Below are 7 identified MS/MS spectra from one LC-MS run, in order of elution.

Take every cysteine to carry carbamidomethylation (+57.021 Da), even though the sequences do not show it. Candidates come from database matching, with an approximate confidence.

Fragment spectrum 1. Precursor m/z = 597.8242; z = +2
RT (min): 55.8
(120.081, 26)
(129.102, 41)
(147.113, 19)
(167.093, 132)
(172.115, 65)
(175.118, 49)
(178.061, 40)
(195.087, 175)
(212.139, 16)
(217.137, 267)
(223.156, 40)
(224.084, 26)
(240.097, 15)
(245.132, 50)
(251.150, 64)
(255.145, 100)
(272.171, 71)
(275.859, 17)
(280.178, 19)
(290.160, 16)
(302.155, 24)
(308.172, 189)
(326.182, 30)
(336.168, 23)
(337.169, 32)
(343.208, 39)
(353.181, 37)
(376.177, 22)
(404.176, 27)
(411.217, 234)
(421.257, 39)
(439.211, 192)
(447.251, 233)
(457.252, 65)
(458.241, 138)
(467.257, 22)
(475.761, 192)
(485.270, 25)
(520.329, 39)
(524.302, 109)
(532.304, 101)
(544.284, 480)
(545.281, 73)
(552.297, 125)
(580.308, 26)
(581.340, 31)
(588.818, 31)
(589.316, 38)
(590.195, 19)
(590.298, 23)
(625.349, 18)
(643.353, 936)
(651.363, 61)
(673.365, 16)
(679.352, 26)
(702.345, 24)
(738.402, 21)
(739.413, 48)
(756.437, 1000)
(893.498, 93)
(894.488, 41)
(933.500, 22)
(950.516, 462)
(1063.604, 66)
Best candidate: MLGHLVSNAPR (0.99)
Modifications: none | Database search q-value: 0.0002 | Protein's organism: Homo sapiens
Annotation:
(120.081, 26) <n/a>
(129.102, 41) <n/a>
(147.113, 19) <n/a>
(167.093, 132) <int(GH-CO)>
(172.115, 65) <n/a>
(175.118, 49) <y1>
(178.061, 40) <n/a>
(195.087, 175) <int(GH)>
(212.139, 16) <n/a>
(217.137, 267) <a2>
(223.156, 40) <int(HL-CO)>
(224.084, 26) <n/a>
(240.097, 15) <n/a>
(245.132, 50) <b2>
(251.150, 64) <int(HL)>
(255.145, 100) <y2-NH3>
(272.171, 71) <y2>
(275.859, 17) <n/a>
(280.178, 19) <n/a>
(290.160, 16) <n/a>
(302.155, 24) <b3>
(308.172, 189) <int(LGH)>
(326.182, 30) <b6++>
(336.168, 23) <n/a>
(337.169, 32) <n/a>
(343.208, 39) <y3>
(353.181, 37) <n/a>
(376.177, 22) <n/a>
(404.176, 27) <n/a>
(411.217, 234) <a4>
(421.257, 39) <int(LGHL)>
(439.211, 192) <b4>
(447.251, 233) <y8++>
(457.252, 65) <y4>
(458.241, 138) <n/a>
(467.257, 22) <n/a>
(475.761, 192) <y9++>
(485.270, 25) <n/a>
(520.329, 39) <n/a>
(524.302, 109) <a5>
(532.304, 101) <y10++>
(544.284, 480) <y5>
(545.281, 73) <n/a>
(552.297, 125) <b5>
(580.308, 26) <n/a>
(581.340, 31) <n/a>
(588.818, 31) <p-H2O++>
(589.316, 38) <p-NH3++>
(590.195, 19) <n/a>
(590.298, 23) <n/a>
(625.349, 18) <y6-H2O>
(643.353, 936) <y6>
(651.363, 61) <b6>
(673.365, 16) <n/a>
(679.352, 26) <n/a>
(702.345, 24) <n/a>
(738.402, 21) <b7>
(739.413, 48) <y7-NH3>
(756.437, 1000) <y7>
(893.498, 93) <y8>
(894.488, 41) <n/a>
(933.500, 22) <y9-NH3>
(950.516, 462) <y9>
(1063.604, 66) <y10>

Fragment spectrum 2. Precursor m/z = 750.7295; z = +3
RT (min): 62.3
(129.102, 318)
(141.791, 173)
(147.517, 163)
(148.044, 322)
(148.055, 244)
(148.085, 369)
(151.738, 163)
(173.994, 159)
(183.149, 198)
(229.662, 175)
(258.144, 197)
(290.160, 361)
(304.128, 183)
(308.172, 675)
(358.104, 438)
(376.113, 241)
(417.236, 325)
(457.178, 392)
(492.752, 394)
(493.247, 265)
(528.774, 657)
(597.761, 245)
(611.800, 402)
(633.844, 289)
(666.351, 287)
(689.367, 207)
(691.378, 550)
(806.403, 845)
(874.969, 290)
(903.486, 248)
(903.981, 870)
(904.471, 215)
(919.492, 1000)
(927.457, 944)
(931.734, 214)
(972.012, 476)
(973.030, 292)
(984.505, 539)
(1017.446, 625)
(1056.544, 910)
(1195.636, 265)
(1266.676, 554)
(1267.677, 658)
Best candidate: GIHHGPSVAQPIHLDSTQLSR (0.90)
Modifications: none | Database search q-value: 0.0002 | Protein's organism: Homo sapiens
Annotation:
(129.102, 318) <n/a>
(141.791, 173) <n/a>
(147.517, 163) <n/a>
(148.044, 322) <n/a>
(148.055, 244) <n/a>
(148.085, 369) <n/a>
(151.738, 163) <n/a>
(173.994, 159) <n/a>
(183.149, 198) <n/a>
(229.662, 175) <n/a>
(258.144, 197) <int(SVA)>
(290.160, 361) <b3-H2O>
(304.128, 183) <n/a>
(308.172, 675) <b3>
(358.104, 438) <n/a>
(376.113, 241) <n/a>
(417.236, 325) <n/a>
(457.178, 392) <n/a>
(492.752, 394) <b10++>
(493.247, 265) <n/a>
(528.774, 657) <y9++>
(597.761, 245) <n/a>
(611.800, 402) <n/a>
(633.844, 289) <y11++>
(666.351, 287) <b13++>
(689.367, 207) <y12-NH3++>
(691.378, 550) <y6>
(806.403, 845) <y7>
(874.969, 290) <y16++>
(903.486, 248) <y17++>
(903.981, 870) <n/a>
(904.471, 215) <n/a>
(919.492, 1000) <y8>
(927.457, 944) <n/a>
(931.734, 214) <n/a>
(972.012, 476) <y18++>
(973.030, 292) <n/a>
(984.505, 539) <b10>
(1017.446, 625) <n/a>
(1056.544, 910) <y9>
(1195.636, 265) <n/a>
(1266.676, 554) <y11>
(1267.677, 658) <y11 M+1>

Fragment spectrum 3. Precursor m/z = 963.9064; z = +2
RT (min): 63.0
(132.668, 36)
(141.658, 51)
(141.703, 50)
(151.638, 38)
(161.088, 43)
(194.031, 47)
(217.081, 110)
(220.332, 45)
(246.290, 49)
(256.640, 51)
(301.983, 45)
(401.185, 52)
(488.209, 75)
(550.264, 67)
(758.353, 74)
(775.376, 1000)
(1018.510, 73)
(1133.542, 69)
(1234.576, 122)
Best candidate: SESEMETDSGVPQNTGMK (0.90)
Modifications: none | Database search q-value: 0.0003 | Protein's organism: Homo sapiens
Annotation:
(132.668, 36) <n/a>
(141.658, 51) <n/a>
(141.703, 50) <n/a>
(151.638, 38) <n/a>
(161.088, 43) <n/a>
(194.031, 47) <n/a>
(217.081, 110) <b2>
(220.332, 45) <n/a>
(246.290, 49) <n/a>
(256.640, 51) <n/a>
(301.983, 45) <n/a>
(401.185, 52) <n/a>
(488.209, 75) <n/a>
(550.264, 67) <y5>
(758.353, 74) <y7-NH3>
(775.376, 1000) <y7>
(1018.510, 73) <y10>
(1133.542, 69) <y11>
(1234.576, 122) <y12>

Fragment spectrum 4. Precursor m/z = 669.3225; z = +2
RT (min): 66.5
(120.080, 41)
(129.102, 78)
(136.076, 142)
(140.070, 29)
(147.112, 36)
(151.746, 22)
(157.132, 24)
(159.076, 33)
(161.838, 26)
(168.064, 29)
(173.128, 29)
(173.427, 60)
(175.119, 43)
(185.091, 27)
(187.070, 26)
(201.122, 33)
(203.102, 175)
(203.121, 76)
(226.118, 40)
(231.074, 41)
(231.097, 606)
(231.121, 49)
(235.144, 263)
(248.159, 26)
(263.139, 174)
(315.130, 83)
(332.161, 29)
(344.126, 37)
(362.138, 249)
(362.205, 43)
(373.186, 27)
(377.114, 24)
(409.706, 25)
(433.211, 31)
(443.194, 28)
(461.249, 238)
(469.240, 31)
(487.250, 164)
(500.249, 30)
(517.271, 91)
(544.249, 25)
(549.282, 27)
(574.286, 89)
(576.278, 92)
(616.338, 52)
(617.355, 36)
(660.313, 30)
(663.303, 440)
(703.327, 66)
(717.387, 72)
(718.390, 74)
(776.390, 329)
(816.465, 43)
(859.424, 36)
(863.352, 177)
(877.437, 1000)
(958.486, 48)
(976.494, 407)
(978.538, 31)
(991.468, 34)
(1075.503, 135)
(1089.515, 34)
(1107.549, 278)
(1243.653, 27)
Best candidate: TEMVTISDASQR (0.99)
Modifications: none | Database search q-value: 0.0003 | Protein's organism: Homo sapiens
Annotation:
(120.080, 41) <n/a>
(129.102, 78) <n/a>
(136.076, 142) <n/a>
(140.070, 29) <n/a>
(147.112, 36) <n/a>
(151.746, 22) <n/a>
(157.132, 24) <n/a>
(159.076, 33) <int(AS)>
(161.838, 26) <n/a>
(168.064, 29) <n/a>
(173.128, 29) <int(VT-CO)>
(173.427, 60) <n/a>
(175.119, 43) <y1>
(185.091, 27) <n/a>
(187.070, 26) <n/a>
(201.122, 33) <int(VT)>
(203.102, 175) <a2>
(203.121, 76) <n/a>
(226.118, 40) <n/a>
(231.074, 41) <n/a>
(231.097, 606) <b2>
(231.121, 49) <n/a>
(235.144, 263) <n/a>
(248.159, 26) <n/a>
(263.139, 174) <n/a>
(315.130, 83) <n/a>
(332.161, 29) <y6++>
(344.126, 37) <b3-H2O>
(362.138, 249) <b3>
(362.205, 43) <n/a>
(373.186, 27) <y3-NH3>
(377.114, 24) <n/a>
(409.706, 25) <n/a>
(433.211, 31) <n/a>
(443.194, 28) <b4-H2O>
(461.249, 238) <y4>
(469.240, 31) <n/a>
(487.250, 164) <n/a>
(500.249, 30) <n/a>
(517.271, 91) <n/a>
(544.249, 25) <b5-H2O>
(549.282, 27) <n/a>
(574.286, 89) <n/a>
(576.278, 92) <y5>
(616.338, 52) <n/a>
(617.355, 36) <n/a>
(660.313, 30) <p-H2O++>
(663.303, 440) <y6>
(703.327, 66) <n/a>
(717.387, 72) <n/a>
(718.390, 74) <n/a>
(776.390, 329) <y7>
(816.465, 43) <n/a>
(859.424, 36) <y8-H2O>
(863.352, 177) <n/a>
(877.437, 1000) <y8>
(958.486, 48) <y9-H2O>
(976.494, 407) <y9>
(978.538, 31) <n/a>
(991.468, 34) <n/a>
(1075.503, 135) <n/a>
(1089.515, 34) <n/a>
(1107.549, 278) <y10>
(1243.653, 27) <n/a>
Likely co-fragmented peptide: GEQVPLHGGSPQVTVTGPSR [z=3] - b2 187.070, b3 315.130, y5 517.271, y6 616.338, y7 717.387

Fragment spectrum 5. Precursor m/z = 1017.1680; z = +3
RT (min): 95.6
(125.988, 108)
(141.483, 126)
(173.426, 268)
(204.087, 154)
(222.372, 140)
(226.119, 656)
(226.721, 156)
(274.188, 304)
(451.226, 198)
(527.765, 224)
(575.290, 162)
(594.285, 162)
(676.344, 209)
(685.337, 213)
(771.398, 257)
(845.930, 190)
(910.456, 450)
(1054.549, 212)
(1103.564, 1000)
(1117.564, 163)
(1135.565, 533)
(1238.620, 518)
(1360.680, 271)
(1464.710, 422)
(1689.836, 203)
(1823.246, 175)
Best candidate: HPPQPQPQPQPQPQPEPSPWGPLDDVR (0.90)
Modifications: none | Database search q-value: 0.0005 | Protein's organism: Homo sapiens
Annotation:
(125.988, 108) <n/a>
(141.483, 126) <n/a>
(173.426, 268) <n/a>
(204.087, 154) <n/a>
(222.372, 140) <n/a>
(226.119, 656) <int(PQ)>
(226.721, 156) <n/a>
(274.188, 304) <y2>
(451.226, 198) <n/a>
(527.765, 224) <y9++>
(575.290, 162) <n/a>
(594.285, 162) <n/a>
(676.344, 209) <int(PQPQPQ)>
(685.337, 213) <b6>
(771.398, 257) <y7>
(845.930, 190) <n/a>
(910.456, 450) <b8>
(1054.549, 212) <y9>
(1103.564, 1000) <n/a>
(1117.564, 163) <b10-H2O>
(1135.565, 533) <b10>
(1238.620, 518) <y11>
(1360.680, 271) <b12>
(1464.710, 422) <y13>
(1689.836, 203) <y15>
(1823.246, 175) <n/a>

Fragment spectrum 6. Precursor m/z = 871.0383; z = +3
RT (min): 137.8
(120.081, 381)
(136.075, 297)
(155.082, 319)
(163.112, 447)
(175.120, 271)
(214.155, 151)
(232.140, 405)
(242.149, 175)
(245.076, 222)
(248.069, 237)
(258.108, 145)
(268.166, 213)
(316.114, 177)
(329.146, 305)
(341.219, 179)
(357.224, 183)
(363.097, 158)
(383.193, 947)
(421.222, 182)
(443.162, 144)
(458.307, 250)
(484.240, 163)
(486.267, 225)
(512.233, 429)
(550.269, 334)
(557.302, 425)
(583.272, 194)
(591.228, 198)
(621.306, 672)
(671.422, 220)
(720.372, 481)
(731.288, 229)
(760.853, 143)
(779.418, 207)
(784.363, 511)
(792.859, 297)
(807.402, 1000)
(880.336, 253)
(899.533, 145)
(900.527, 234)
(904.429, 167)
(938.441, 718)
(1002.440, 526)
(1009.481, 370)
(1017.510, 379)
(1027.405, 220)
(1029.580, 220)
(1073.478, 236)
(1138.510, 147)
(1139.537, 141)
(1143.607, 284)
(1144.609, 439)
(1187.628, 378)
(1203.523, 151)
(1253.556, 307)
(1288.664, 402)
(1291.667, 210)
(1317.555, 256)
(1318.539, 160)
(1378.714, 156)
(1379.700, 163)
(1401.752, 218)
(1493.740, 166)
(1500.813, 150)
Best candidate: MMQEAMSAFPGIDEAMSYAEVM[+15.9949]R (0.99)
Modifications: oxidation on M22 | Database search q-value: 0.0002 | Protein's organism: Homo sapiens
Annotation:
(120.081, 381) <F immonium>
(136.075, 297) <Y immonium>
(155.082, 319) <n/a>
(163.112, 447) <n/a>
(175.120, 271) <y1>
(214.155, 151) <n/a>
(232.140, 405) <n/a>
(242.149, 175) <n/a>
(245.076, 222) <b2-H2O>
(248.069, 237) <n/a>
(258.108, 145) <n/a>
(268.166, 213) <int(PGI)>
(316.114, 177) <int(DEA)>
(329.146, 305) <int(QEA)>
(341.219, 179) <n/a>
(357.224, 183) <y3-CH4SO>
(363.097, 158) <n/a>
(383.193, 947) <int(PGID)>
(421.222, 182) <y3>
(443.162, 144) <n/a>
(458.307, 250) <n/a>
(484.240, 163) <n/a>
(486.267, 225) <y4-CH4SO>
(512.233, 429) <int(PGIDE)>
(550.269, 334) <y4>
(557.302, 425) <y5-CH4SO>
(583.272, 194) <int(PGIDEA)>
(591.228, 198) <b5>
(621.306, 672) <y5>
(671.422, 220) <n/a>
(720.372, 481) <y6-CH4SO>
(731.288, 229) <n/a>
(760.853, 143) <y14-CH4SO++>
(779.418, 207) <n/a>
(784.363, 511) <y6>
(792.859, 297) <y14++>
(807.402, 1000) <y7-CH4SO>
(880.336, 253) <b8>
(899.533, 145) <n/a>
(900.527, 234) <n/a>
(904.429, 167) <n/a>
(938.441, 718) <y8-CH4SO>
(1002.440, 526) <y8>
(1009.481, 370) <y9-CH4SO>
(1017.510, 379) <n/a>
(1027.405, 220) <b9>
(1029.580, 220) <n/a>
(1073.478, 236) <y9>
(1138.510, 147) <n/a>
(1139.537, 141) <n/a>
(1143.607, 284) <n/a>
(1144.609, 439) <n/a>
(1187.628, 378) <n/a>
(1203.523, 151) <n/a>
(1253.556, 307) <y11-CH4SO>
(1288.664, 402) <n/a>
(1291.667, 210) <n/a>
(1317.555, 256) <y11>
(1318.539, 160) <n/a>
(1378.714, 156) <n/a>
(1379.700, 163) <n/a>
(1401.752, 218) <n/a>
(1493.740, 166) <n/a>
(1500.813, 150) <n/a>
Likely co-fragmented peptide: QIVLTGILEQVVNCR [z=2] - b2 242.149, b3 341.219, y7 904.429, y8 1017.510, y10 1187.628, y11 1288.664, y12 1401.752

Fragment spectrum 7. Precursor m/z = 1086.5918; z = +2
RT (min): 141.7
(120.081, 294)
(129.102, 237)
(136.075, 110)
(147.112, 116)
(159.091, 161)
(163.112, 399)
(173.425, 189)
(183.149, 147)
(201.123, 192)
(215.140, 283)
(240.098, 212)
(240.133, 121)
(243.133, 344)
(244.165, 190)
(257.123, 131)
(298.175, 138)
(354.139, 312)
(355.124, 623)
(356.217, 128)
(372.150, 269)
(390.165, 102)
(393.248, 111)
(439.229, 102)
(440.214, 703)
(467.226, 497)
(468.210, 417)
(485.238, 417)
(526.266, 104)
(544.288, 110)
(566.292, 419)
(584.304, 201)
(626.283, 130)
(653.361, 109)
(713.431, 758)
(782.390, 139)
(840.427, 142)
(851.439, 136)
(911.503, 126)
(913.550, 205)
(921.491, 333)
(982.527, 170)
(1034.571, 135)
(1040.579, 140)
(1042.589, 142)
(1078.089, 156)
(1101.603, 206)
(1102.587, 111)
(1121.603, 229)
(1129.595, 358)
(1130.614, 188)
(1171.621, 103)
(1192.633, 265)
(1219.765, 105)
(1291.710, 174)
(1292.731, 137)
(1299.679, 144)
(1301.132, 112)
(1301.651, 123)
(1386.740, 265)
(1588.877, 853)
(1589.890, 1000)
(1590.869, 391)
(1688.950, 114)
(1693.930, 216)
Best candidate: QQDIVPSLVASIGDTTSSLLK (0.99)
Modifications: none | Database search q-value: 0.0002 | Protein's organism: Homo sapiens
Annotation:
(120.081, 294) <n/a>
(129.102, 237) <y1-H2O>
(136.075, 110) <n/a>
(147.112, 116) <y1>
(159.091, 161) <n/a>
(163.112, 399) <n/a>
(173.425, 189) <n/a>
(183.149, 147) <n/a>
(201.123, 192) <n/a>
(215.140, 283) <n/a>
(240.098, 212) <b2-NH3>
(240.133, 121) <n/a>
(243.133, 344) <n/a>
(244.165, 190) <n/a>
(257.123, 131) <b2>
(298.175, 138) <int(PSL)>
(354.139, 312) <b3-H2O>
(355.124, 623) <b3-NH3>
(356.217, 128) <n/a>
(372.150, 269) <b3>
(390.165, 102) <n/a>
(393.248, 111) <n/a>
(439.229, 102) <n/a>
(440.214, 703) <n/a>
(467.226, 497) <b4-H2O>
(468.210, 417) <b4-NH3>
(485.238, 417) <b4>
(526.266, 104) <n/a>
(544.288, 110) <n/a>
(566.292, 419) <b5-H2O>
(584.304, 201) <b5>
(626.283, 130) <n/a>
(653.361, 109) <n/a>
(713.431, 758) <n/a>
(782.390, 139) <n/a>
(840.427, 142) <n/a>
(851.439, 136) <n/a>
(911.503, 126) <n/a>
(913.550, 205) <n/a>
(921.491, 333) <y9>
(982.527, 170) <n/a>
(1034.571, 135) <y10>
(1040.579, 140) <n/a>
(1042.589, 142) <n/a>
(1078.089, 156) <p-NH3++>
(1101.603, 206) <n/a>
(1102.587, 111) <n/a>
(1121.603, 229) <y11>
(1129.595, 358) <n/a>
(1130.614, 188) <n/a>
(1171.621, 103) <n/a>
(1192.633, 265) <y12>
(1219.765, 105) <n/a>
(1291.710, 174) <y13>
(1292.731, 137) <n/a>
(1299.679, 144) <n/a>
(1301.132, 112) <n/a>
(1301.651, 123) <n/a>
(1386.740, 265) <n/a>
(1588.877, 853) <y16>
(1589.890, 1000) <y16 M+1>
(1590.869, 391) <n/a>
(1688.950, 114) <n/a>
(1693.930, 216) <n/a>

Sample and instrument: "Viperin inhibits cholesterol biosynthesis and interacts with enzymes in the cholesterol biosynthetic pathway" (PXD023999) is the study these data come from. The sample analysed here came from Homo sapiens. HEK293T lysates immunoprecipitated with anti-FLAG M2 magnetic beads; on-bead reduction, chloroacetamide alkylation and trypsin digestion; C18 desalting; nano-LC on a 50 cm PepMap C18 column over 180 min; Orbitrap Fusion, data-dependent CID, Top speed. Experimental condition: strain: HEK293T; material: cells; genotype: 3x-FLAG-viperin overexpression; treatment: anti-FLAG pull-down; extract: anti-FLAG immunoprecipitation. For digestion, trypsin was used. These are HCD spectra acquired on Orbitrap Fusion.